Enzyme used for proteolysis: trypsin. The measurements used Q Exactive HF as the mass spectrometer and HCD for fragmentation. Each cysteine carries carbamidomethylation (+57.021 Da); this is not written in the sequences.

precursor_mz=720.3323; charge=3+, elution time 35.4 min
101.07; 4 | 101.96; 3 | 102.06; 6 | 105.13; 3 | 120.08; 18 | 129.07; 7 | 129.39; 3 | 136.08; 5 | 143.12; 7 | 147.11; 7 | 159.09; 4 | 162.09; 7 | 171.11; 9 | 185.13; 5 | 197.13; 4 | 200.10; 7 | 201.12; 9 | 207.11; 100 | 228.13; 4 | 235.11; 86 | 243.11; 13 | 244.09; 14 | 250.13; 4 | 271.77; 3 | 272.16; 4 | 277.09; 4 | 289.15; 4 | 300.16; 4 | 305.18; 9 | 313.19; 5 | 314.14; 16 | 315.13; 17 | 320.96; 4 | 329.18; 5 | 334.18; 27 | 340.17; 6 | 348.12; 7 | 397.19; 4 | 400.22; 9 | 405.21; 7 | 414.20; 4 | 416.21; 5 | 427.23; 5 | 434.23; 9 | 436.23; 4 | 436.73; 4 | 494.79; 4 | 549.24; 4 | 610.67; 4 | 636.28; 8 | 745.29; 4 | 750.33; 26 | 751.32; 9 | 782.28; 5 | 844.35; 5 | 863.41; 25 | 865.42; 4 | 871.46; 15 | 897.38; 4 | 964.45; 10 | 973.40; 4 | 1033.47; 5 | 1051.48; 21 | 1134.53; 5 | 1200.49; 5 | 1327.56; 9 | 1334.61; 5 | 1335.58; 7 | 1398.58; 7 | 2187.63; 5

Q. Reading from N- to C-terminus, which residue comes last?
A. The residue is lysine (K).

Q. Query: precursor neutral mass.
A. The expression (m/z − 1.00728) × 3 evaluates to 2157.975 Da.

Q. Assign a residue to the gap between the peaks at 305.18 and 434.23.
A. Measured gap 129.05 versus residue mass 129.04: a match to glutamate (E).

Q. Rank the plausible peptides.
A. SFVAGADIAEM(ox)STLNSDEGTK
ID confidence: confident, 99%
Alternative assignments: none found

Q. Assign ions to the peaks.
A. {"internal AG-CO": 101.07, "E immonium": 102.06, "F immonium": 120.08, "internal AG": 129.07, "internal VA-CO": 143.12, "y_1": 147.11, "internal VA": 171.11, "internal IA": 185.13, "internal AGA": 200.10, "a_2": 207.11, "internal LN": 228.13, "b_2": 235.11, "internal GAD": 244.09, "internal EM(ox)": 277.09, "internal ADI": 300.16, "y_3": 305.18, "internal AGAD": 315.13, "internal TLN": 329.18, "b_3": 334.18, "internal AEM(ox)": 348.12, "b_4": 405.21, "y_4-H2O": 416.21, "y_4": 434.23, "y_6": 636.28, "y_7": 750.33, "y_8": 863.41, "y_9": 964.45, "y_10-H2O": 1033.47, "y_10": 1051.48, "y_12": 1327.56, "y_13-CH4SO": 1334.61, "y_13": 1398.58}

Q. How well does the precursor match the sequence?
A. +0.7 ppm, based on a calculated m/z of 720.3318.